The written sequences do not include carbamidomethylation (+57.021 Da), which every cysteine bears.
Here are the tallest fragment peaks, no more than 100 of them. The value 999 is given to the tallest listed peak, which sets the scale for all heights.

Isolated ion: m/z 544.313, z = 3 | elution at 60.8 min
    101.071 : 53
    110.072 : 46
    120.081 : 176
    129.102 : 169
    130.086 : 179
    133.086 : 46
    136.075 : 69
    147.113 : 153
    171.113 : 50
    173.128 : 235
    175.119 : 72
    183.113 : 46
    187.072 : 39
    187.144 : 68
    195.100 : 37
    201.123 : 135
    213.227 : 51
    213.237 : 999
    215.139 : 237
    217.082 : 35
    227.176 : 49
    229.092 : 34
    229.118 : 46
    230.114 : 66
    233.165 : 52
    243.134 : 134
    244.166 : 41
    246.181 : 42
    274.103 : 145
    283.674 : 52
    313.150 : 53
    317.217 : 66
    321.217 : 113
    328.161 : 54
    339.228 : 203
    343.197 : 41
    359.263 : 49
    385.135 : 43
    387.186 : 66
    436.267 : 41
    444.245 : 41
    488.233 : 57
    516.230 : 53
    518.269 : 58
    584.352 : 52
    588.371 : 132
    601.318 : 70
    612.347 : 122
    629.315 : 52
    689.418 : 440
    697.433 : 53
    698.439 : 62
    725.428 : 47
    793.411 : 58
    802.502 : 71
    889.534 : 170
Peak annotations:
y1 147.11
y2 246.18
y3 359.26
y4(2+) 244.17
y5 588.37
y6 689.42
y7 802.50
y8 889.53
b2 243.13
b5 516.23
b6 629.32
y1-H2O 129.10
y1-NH3 130.09
y8-H2O(2+) 436.27
a2 215.14
a5 488.23
a6 601.32
internal-SEG 274.10
internal-TQL 343.20
internal-SEGL 387.19
internal-LTTQ 444.25
imm. Q 101.07
Top hit: IESEGLLSLTTQLVK
Match probability: 0.99
Modifications: none
Chemical formula: C72H127N17O25
Calculated monoisotopic mass: 1629.9189 Da
Explained intensity: 42%
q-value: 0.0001
Observed mass: 1629.917 Da
Residues whose order the peaks leave open: I1-E2, S3-G5

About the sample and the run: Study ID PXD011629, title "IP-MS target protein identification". The sample: material: SDS-PAGE gel band of immunoprecipitate; treatment: immunoprecipitation with monoclonal antibody; extract: antibody pull-down, in-gel digest. Protease used: trypsin. Fragmentation: HCD.